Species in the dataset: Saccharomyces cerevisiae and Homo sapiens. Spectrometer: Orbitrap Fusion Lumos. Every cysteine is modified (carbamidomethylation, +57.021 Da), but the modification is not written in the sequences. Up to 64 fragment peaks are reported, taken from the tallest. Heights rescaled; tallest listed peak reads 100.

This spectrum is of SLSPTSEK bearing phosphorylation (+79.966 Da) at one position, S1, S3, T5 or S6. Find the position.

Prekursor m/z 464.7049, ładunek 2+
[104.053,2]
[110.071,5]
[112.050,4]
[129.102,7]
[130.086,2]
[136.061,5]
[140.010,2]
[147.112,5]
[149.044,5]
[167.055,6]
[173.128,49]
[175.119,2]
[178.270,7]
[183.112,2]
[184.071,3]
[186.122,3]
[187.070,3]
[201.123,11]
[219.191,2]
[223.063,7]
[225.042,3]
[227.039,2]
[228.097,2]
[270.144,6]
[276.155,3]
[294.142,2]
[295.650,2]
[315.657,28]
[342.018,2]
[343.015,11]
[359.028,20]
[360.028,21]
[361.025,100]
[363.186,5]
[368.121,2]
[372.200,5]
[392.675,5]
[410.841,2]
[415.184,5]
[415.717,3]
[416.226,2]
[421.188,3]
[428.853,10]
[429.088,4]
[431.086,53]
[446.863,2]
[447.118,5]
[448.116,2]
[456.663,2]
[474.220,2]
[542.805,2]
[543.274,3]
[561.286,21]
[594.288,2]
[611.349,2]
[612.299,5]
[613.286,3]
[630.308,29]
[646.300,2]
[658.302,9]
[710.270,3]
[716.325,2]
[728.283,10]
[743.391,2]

S3, not S1, is consistent with b2 at 201.123, y7^2 at 421.188 and y6 at 728.283. There is a fit between b3 at 368.121 and y5 at 561.286 and S3, and none between b3 at 368.121 and y5 at 561.286 and T5. When tested against y3 at 363.186, b3 at 368.121 and y5 at 561.286, the placement at S3 holds and the placement at S6 does not. The modification lies on S3, hence SLS[Phospho]PTSEK.

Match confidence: 99%
Marked peaks:
129.10  y1-H2O
130.09  y1-NH3
147.11  y1
173.13  a2
183.11  b2-H2O
201.12  b2
270.14  b3-H3PO4
276.16  y2
315.66  y6-H3PO4^2
363.19  y3
368.12  b3
372.20  y7-H3PO4^2
415.18  int PTSE
415.72  p-H3PO4^2
416.23  p-H3PO4^2+i
421.19  y7^2
543.27  y5-H2O
561.29  y5
630.31  y6-H3PO4
710.27  y6-H2O
728.28  y6
743.39  y7-H3PO4